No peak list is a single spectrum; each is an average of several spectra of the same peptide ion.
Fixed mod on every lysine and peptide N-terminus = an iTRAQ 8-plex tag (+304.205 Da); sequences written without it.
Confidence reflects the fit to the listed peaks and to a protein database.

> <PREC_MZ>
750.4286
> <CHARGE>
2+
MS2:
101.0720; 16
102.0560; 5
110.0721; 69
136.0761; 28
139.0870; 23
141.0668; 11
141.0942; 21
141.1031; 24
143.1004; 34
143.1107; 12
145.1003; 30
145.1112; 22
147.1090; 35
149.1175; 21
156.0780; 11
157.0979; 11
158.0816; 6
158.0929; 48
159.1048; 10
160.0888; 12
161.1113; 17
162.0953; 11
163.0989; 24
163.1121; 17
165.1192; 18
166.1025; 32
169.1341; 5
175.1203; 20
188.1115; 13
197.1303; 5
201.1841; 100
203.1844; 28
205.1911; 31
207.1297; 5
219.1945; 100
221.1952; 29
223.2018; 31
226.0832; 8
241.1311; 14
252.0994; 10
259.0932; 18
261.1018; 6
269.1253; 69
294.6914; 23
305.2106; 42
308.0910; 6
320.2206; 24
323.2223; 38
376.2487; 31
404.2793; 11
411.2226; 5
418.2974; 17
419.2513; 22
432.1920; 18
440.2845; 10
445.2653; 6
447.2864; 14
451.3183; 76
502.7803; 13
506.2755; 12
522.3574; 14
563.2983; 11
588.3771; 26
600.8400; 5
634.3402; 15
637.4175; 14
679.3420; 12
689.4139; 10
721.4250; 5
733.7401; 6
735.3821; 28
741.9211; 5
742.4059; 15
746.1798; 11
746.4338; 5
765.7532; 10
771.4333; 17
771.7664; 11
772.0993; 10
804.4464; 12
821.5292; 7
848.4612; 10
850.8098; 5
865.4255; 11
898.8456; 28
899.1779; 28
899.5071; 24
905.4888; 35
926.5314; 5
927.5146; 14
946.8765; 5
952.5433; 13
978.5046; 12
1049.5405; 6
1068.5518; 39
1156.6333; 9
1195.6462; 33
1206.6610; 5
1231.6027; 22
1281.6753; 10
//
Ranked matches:
  NMEWLAK (good)
Modifications: only the fixed ones | Formula: C54[13C]14H110N16[15N]2O17S | Share of listed intensity explained: 11% | Taxon: Escherichia coli
Peak identities:
451.3183  y1
522.3574  y2
821.5292  y4
419.2513  b1
679.3420  b3
865.4255  b4
978.5046  b5
1049.5405  b6
741.9211  precursor-NH3^2
102.0560  imm. E
305.2106  tag ion

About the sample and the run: The sample was prepared from Escherichia coli. Ion dissociation was performed by HCD.